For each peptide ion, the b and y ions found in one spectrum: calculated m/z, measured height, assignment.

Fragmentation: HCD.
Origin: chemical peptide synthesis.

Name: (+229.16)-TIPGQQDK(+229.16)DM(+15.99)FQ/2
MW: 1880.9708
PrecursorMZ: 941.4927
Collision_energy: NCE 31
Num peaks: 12
331.218 639 b1
444.302 999 b2
598.376 20 b4
663.893 60 b8++
719.845 100 y10++
721.406 420 b9++
726.435 40 b5
794.924 60 b10++
868.458 80 b11++
913.465 80 y5
969.520 100 b7
1438.683 140 y10

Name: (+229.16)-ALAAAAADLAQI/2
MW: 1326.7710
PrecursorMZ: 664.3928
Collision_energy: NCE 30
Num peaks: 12
260.160 240 y2
301.207 10 b1
331.198 60 y3
414.291 40 b2
485.328 80 b3
556.366 200 b4
627.403 480 b5
698.440 270 b6
769.477 150 b7
884.504 999 b8
997.588 230 b9
1068.625 260 b10

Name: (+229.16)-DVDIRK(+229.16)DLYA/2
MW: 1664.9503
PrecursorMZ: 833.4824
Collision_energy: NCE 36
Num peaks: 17
345.197 230 b1
444.266 50 b2
497.798 30 y6++
554.340 999 y7++
559.292 579 b3
593.371 50 b6++
611.853 30 y8++
650.885 919 b7++
661.388 460 y9++
672.377 50 b4
707.427 130 b8++
788.959 170 b9++
828.478 60 b5
838.487 100 y5
1107.672 370 y7
1222.699 40 y8
1321.768 50 y9

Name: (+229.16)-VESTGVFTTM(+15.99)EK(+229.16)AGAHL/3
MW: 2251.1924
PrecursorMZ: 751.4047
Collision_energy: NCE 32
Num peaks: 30
132.102 29 y1
269.161 999 y2
329.239 206 b1
340.198 147 y3
397.219 176 y4
413.261 147 y6++
458.281 147 b2
468.257 235 y5
477.782 88 y7++
545.313 59 b3
551.300 59 y8++
601.824 88 y9++
646.361 118 b4
652.348 88 y10++
703.382 588 b5
725.882 88 y11++
802.451 881 b6
825.514 118 y6
892.979 176 b12++
928.497 118 b13++
949.519 294 b7
954.557 118 y7
957.008 176 b14++
962.488 29 y16++
992.527 500 b15++
1050.567 118 b8
1101.592 59 y8
1151.615 29 b9
1202.640 59 y9
1303.688 29 y10

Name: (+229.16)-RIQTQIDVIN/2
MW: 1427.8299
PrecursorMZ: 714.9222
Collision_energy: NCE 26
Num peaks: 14
133.061 60 y1
246.145 110 y2
386.271 20 b1
428.764 20 b5++
485.306 40 b6++
542.819 959 b7++
592.353 909 b8++
627.414 30 b3
648.896 999 b9++
856.520 30 b5
969.604 50 b6
1084.631 130 b7
1183.700 210 b8
1296.784 50 b9

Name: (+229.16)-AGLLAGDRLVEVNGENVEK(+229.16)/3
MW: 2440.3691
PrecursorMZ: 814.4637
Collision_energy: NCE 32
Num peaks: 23
301.207 166 b1
376.276 690 y1
471.313 166 b3
492.295 166 b8++
505.318 262 y2
548.837 119 b9++
662.893 380 b11++
712.427 190 b12++
718.430 262 y4
769.449 238 b13++
807.954 999 y12++
827.482 309 b7
862.481 309 b15++
904.494 190 y6
919.502 404 b16++
929.497 214 y15++
969.036 238 b17++
986.039 143 y16++
1018.537 190 y7
1033.558 476 b18++
1042.581 190 y17++
1071.092 190 y18++
1117.605 214 y8

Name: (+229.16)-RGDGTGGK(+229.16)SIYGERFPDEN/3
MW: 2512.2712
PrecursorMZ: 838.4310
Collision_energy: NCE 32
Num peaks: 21
133.061 174 y1
279.664 174 b3++
386.271 261 b1
443.293 43 b2
474.183 130 y4
558.320 999 b3
594.349 130 b8++
621.251 130 y5
637.865 130 b9++
694.407 217 b10++
775.938 130 b11++
777.353 130 y6
804.449 43 b12++
830.432 87 b7
868.970 304 b13++
899.452 43 y14++
947.021 87 b14++
963.417 43 y8
978.487 651 y16++
1064.511 87 y18++
1126.480 87 y9

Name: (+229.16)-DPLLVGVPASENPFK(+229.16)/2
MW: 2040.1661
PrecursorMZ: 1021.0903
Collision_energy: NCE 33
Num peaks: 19
345.197 849 b1
376.276 320 y1
442.250 70 b2
555.334 350 b3
620.397 559 y3
668.418 609 b4
734.440 180 y4
767.486 360 b5
824.508 529 b6
848.995 40 y14++
863.482 50 y5
923.576 420 b7
950.514 100 y6
1118.604 999 y8
1217.673 40 y9
1274.694 330 y10
1373.763 140 y11
1486.847 50 y12
1696.984 80 y14

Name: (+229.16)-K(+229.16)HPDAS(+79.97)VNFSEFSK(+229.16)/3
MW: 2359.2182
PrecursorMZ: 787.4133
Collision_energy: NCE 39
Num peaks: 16
294.218 90 b1++
362.747 310 b2++
376.276 310 y1
411.274 20 b3++
463.308 320 y2
468.787 999 b4++
504.306 160 b5++
587.428 270 b1
610.376 300 y3
724.487 220 b2
739.419 200 y4
826.451 270 y5
936.567 60 b4
973.519 80 y6
1087.562 90 y7
1186.631 20 y8